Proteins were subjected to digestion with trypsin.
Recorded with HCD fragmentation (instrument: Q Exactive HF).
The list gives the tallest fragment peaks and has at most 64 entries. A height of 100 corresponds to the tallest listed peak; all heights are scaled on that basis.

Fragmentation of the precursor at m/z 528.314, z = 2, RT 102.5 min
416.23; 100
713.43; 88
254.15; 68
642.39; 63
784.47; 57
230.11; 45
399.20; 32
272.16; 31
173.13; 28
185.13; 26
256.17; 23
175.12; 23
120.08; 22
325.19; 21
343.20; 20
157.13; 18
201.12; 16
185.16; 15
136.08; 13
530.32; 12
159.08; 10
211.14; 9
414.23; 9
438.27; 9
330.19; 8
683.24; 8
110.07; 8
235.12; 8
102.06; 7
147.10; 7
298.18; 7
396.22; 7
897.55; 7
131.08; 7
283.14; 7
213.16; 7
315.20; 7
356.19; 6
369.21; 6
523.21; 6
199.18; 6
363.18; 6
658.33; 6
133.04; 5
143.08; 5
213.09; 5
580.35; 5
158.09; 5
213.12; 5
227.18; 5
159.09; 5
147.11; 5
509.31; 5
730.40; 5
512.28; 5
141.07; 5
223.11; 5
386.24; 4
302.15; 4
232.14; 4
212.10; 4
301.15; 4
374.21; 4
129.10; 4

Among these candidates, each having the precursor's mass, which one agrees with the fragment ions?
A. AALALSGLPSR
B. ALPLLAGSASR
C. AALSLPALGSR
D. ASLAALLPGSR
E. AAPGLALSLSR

Select D (ASLAALLPGSR).

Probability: 99%
What each peak is:
  131.08 a2
  141.07 b2-H2O
  143.08 int(AA)
  157.13 int(LA-CO)
  158.09 y1-NH3
  159.08 b2
  173.13 int(SL-CO)
  175.12 y1
  185.13 int(LA)
  199.18 int(LL-CO)
  201.12 int(SL)
  211.14 int(LP)
  227.18 int(LL)
  254.15 b3-H2O
  256.17 int(LAA)
  272.16 b3
  302.15 y3-NH3
  315.20 a4
  325.19 b4-H2O
  343.20 b4
  386.24 a5
  396.22 b5-H2O
  399.20 y4-NH3
  414.23 b5
  416.23 y4
  509.31 b6-H2O
  512.28 y5-NH3
  642.39 y6
  713.43 y7
  784.47 y8
  897.55 y9